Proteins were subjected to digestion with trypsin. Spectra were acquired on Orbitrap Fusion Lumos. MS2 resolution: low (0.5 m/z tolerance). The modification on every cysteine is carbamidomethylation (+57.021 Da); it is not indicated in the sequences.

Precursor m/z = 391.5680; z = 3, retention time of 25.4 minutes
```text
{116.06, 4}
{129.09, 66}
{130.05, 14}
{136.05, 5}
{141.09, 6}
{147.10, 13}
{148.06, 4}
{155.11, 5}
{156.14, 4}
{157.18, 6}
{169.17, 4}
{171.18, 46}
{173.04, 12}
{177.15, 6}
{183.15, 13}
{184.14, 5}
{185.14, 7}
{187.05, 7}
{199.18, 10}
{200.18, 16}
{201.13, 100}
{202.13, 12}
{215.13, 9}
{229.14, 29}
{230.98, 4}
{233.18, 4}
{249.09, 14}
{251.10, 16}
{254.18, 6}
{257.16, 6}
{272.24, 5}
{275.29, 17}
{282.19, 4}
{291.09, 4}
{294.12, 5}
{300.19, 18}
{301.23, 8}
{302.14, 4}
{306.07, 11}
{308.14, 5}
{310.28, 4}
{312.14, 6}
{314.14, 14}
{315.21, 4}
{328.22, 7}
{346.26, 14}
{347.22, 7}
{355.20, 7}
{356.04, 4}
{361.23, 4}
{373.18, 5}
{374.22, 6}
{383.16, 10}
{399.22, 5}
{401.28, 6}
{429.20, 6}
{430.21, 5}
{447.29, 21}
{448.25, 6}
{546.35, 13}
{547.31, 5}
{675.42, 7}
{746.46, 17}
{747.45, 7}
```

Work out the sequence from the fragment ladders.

The precursor is at m/z 391.5680, its charge is 3+, and its neutral mass is 1171.682 Da.

In the y series, reading runs from the C-terminus and begins at water plus a proton (19.018):
y1 147.10: +128.08 = K/Q
y2 275.29: +128.19 = K/Q
y3 346.26: +70.97 = A
y4 447.29: +101.03 = T
y5 546.35: +99.06 = V
y6 675.42: +129.07 = E
y7 746.46: +71.04 = A
From the final y ion to the whole peptide (MH+): 426.23 = an unresolved gap

b-ion ladder, read starting at the N-terminus, from a single proton (1.007):
b2 199.18: +198.17 = a mass that would fit P + T, or V + V
b3 314.14: +114.96 = D

Joining the ladders at b 314.14 and y 746.46: 113.10 = L/I

Reading, N- to C-terminus: <gap 198.17>DLAEVTA(K/Q)(K/Q) (unresolved stretches are given as masses). L is written for L/I.

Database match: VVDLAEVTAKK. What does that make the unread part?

198.17 Da is VV, whose residues add up to 198.137.
Total: 1171.681 Da calculated, 1171.682 Da from the precursor.

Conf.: 0.99
Ion assignments: 147.10 is y1; 275.29 is y2; 346.26 is y3; 447.29 is y4; 546.35 is y5; 183.15 is y5+++; 675.42 is y6; 746.46 is y7; 199.18 is b2; 314.14 is b3; 129.09 is y1-H2O; 257.16 is y2-H2O; 328.22 is y3-H2O; 171.18 is a2; 448.25 is y4 isotope; 547.31 is y5 isotope; 747.45 is y7 isotope